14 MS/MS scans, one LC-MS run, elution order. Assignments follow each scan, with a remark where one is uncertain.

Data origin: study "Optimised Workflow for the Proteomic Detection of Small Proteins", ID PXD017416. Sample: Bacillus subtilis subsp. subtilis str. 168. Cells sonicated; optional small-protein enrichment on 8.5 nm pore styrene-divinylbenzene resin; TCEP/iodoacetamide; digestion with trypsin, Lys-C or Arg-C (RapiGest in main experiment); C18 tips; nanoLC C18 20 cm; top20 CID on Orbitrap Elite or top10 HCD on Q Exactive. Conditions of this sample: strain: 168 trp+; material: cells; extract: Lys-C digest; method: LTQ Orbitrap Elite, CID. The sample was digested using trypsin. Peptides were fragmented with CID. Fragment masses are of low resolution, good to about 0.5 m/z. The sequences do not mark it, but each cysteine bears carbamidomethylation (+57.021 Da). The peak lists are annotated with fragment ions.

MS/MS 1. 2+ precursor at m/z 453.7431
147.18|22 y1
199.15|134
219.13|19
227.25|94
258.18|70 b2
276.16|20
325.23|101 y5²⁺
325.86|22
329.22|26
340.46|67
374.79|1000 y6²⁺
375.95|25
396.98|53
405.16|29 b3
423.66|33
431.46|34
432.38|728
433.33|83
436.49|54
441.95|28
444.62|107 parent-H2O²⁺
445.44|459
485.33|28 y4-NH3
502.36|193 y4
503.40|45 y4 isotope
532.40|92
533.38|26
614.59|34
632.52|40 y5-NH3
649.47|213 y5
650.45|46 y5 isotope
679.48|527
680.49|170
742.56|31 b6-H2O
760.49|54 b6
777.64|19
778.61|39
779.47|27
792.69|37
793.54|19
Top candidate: [+43.0058]-DVFQARK
Confidence: good, 85%
Could also be: other [speculative, 15%]
Calculated monoisotopic mass: 905.4719 Da
Taxon: Bacillus subtilis

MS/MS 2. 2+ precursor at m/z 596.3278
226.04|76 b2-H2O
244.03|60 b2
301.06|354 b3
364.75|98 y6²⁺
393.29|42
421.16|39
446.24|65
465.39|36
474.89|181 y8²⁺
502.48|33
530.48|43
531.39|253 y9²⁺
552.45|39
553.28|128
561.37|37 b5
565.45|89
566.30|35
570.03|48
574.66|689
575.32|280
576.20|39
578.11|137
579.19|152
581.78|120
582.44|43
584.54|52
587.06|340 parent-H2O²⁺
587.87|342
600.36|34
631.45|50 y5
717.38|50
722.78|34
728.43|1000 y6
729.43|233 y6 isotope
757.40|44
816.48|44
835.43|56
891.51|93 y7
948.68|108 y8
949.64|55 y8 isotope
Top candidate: [+43.0058]-SLGYPSQIRK
Confidence: good, 90%
Could also be: -
Calculated monoisotopic mass: 1190.6408 Da
Taxon: Bacillus subtilis

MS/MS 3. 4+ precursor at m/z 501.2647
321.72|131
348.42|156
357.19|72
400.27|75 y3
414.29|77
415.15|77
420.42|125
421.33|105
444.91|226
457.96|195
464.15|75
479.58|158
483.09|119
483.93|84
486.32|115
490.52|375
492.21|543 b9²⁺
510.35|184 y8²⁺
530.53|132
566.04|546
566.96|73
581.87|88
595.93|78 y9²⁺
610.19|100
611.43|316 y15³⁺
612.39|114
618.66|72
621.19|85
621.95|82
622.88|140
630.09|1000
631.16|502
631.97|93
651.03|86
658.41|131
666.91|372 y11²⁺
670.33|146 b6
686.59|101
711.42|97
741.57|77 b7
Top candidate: AVRETLAAK[+43.0058]PDEYDPRK
Confidence: tentative, 40%
Could also be: other [tentative, 60%]

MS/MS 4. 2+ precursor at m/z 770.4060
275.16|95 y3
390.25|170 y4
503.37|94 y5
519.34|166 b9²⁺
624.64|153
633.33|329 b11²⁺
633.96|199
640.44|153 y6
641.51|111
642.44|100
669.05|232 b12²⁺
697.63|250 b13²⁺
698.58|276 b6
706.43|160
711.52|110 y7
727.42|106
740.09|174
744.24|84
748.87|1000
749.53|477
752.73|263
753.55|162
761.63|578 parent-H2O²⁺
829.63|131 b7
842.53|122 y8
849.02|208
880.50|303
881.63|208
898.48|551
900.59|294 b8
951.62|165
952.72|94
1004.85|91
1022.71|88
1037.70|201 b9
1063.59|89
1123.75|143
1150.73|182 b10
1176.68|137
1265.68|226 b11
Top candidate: [+43.0058]-TRNIGIMAHIDAGK
Confidence: tentative, 60%
Could also be: other [tentative, 40%]

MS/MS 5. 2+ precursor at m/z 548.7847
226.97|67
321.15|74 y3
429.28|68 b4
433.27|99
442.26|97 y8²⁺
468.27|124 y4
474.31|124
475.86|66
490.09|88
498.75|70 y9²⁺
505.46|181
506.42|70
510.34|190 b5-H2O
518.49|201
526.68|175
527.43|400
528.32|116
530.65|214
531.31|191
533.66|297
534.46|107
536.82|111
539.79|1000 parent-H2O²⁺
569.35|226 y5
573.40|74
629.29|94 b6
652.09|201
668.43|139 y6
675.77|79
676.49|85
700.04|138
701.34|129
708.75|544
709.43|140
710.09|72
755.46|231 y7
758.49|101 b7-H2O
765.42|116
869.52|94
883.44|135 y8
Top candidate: [+43.0058]-GIQSVTFSSK
Confidence: good, 85%
Could also be: other [speculative, 15%]
Calculated monoisotopic mass: 1095.5560 Da
Taxon: Bacillus subtilis

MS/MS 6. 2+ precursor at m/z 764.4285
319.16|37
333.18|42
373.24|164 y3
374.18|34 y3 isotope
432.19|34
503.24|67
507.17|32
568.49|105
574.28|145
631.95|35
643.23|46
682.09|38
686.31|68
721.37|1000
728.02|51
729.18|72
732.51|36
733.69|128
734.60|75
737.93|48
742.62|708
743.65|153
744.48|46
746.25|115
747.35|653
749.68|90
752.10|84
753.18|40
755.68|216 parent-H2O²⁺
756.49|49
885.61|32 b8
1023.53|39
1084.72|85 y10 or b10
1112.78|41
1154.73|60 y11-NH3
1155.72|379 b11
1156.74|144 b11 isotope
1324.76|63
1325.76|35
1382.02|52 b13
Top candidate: [+43.0058]-ISLSIRATQAAPEK
Confidence: good, 85%
Could also be: other [speculative, 15%]
Calculated monoisotopic mass: 1526.8417 Da
Taxon: Bacillus subtilis

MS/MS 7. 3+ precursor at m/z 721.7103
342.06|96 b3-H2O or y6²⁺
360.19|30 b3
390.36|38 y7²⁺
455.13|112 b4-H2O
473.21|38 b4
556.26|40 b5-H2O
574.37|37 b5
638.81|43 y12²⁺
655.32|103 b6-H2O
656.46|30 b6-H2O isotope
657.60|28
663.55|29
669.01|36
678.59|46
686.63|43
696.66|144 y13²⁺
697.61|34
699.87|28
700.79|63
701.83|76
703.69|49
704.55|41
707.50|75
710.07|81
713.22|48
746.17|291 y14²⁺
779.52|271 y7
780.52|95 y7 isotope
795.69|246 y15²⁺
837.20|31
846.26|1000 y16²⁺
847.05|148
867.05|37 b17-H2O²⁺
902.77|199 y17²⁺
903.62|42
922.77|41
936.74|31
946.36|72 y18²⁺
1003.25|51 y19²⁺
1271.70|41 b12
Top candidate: [+43.0058]-DNSITVVDNGRGIPVGIHEK
Confidence: good, 85%
Could also be: other [speculative, 15%]
Calculated monoisotopic mass: 2162.1080 Da
Taxon: Bacillus subtilis

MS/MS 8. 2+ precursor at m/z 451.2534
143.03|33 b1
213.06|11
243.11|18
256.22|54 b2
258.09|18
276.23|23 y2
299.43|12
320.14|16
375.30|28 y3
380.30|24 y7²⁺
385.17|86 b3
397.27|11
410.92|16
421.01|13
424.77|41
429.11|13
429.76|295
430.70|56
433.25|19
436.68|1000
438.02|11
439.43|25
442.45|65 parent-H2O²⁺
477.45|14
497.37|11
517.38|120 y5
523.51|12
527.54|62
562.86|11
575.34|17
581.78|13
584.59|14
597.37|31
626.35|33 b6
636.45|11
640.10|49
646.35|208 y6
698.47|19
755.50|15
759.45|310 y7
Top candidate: [+43.0058]-VLEAAVEK
Confidence: good, 85%
Could also be: other [speculative, 15%]
Calculated monoisotopic mass: 900.4916 Da
Taxon: Bacillus subtilis

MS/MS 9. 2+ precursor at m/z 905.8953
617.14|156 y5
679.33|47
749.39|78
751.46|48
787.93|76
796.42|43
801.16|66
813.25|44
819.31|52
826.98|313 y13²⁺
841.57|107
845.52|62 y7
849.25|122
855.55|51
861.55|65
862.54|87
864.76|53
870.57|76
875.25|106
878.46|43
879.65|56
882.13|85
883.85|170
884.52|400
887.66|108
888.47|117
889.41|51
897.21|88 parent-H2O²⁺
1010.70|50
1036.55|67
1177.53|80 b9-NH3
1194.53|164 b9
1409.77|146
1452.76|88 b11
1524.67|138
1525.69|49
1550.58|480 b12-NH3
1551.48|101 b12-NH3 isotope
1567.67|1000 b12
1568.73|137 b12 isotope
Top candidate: [+43.0058]-DIMEYRDLDEEDPK
Confidence: speculative, 35%
Could also be: other [fair, 65%]

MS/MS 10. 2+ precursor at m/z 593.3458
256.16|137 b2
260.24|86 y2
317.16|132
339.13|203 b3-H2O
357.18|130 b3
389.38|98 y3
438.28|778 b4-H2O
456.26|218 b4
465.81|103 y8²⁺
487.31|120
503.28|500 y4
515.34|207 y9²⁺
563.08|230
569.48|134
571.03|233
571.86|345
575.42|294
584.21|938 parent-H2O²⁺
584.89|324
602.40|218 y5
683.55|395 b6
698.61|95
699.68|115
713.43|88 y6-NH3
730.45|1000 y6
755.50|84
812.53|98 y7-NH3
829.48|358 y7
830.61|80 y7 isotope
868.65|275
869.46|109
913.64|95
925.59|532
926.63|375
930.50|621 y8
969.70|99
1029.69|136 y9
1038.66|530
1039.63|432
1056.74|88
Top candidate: [+43.0058]-LVTVQVNELK
Confidence: good, 90%
Could also be: -
Calculated monoisotopic mass: 1184.6765 Da
Taxon: Bacillus subtilis

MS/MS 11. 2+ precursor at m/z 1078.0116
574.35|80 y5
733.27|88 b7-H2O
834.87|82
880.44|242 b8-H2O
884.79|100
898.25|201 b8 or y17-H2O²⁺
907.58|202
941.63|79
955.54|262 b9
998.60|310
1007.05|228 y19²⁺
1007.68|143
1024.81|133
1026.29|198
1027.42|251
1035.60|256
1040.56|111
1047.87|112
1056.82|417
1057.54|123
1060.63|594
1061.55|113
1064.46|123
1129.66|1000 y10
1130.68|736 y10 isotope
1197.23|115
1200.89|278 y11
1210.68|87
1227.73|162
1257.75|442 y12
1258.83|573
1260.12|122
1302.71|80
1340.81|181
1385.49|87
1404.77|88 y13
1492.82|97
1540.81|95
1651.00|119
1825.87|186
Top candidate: [+43.0058]-VAEYGTSFGAPTEVENELAK
Confidence: tentative, 40%
Could also be: other [tentative, 60%]

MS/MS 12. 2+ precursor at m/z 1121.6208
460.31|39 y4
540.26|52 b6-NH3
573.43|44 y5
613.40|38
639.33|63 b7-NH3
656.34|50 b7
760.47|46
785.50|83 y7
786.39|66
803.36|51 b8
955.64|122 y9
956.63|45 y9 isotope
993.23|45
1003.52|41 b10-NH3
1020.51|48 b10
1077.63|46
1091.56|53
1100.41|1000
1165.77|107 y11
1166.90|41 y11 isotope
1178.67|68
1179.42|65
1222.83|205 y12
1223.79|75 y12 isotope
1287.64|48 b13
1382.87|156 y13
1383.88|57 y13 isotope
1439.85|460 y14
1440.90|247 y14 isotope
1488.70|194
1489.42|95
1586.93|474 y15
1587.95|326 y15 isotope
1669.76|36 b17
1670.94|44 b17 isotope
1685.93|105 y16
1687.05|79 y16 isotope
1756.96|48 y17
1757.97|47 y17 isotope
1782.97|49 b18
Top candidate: AGDK[+43.0058]AAVFGCGPIGLLVIEALK
Confidence: tentative, 50%
Could also be: [+43.0058]-AGDKAAVFGCGPIGLLVIEALK [speculative, 35%]; other [speculative, 15%]
The doubt is over which residue is modified.
Taxon: Bacillus subtilis

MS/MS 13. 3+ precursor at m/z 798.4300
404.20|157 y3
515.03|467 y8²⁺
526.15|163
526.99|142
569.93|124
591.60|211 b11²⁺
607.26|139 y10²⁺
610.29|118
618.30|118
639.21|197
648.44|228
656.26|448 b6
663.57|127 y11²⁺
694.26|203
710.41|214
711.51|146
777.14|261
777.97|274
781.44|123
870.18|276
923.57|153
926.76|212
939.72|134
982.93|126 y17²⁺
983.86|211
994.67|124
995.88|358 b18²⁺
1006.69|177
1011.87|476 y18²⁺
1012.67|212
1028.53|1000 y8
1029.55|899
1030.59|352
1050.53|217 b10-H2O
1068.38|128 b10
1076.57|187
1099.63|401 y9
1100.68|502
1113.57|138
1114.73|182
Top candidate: [+43.0058]-TVQGNLDPSILLAPWEVIEQK
Confidence: speculative, 35%
Could also be: other [fair, 65%]

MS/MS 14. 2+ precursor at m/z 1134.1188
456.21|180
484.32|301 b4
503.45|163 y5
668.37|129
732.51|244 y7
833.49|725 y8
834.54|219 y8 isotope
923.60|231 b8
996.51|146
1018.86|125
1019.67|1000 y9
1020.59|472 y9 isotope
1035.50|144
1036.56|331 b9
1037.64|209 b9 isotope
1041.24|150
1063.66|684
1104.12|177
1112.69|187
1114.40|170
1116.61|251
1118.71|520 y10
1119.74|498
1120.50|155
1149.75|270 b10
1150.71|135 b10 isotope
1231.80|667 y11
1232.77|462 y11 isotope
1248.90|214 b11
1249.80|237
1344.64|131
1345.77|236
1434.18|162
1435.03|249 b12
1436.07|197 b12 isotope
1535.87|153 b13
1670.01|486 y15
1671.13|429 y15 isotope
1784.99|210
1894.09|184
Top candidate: [+43.0058]-VIDLNPDLIIVWTTQGADIK
Confidence: speculative, 35%
Could also be: other [fair, 65%]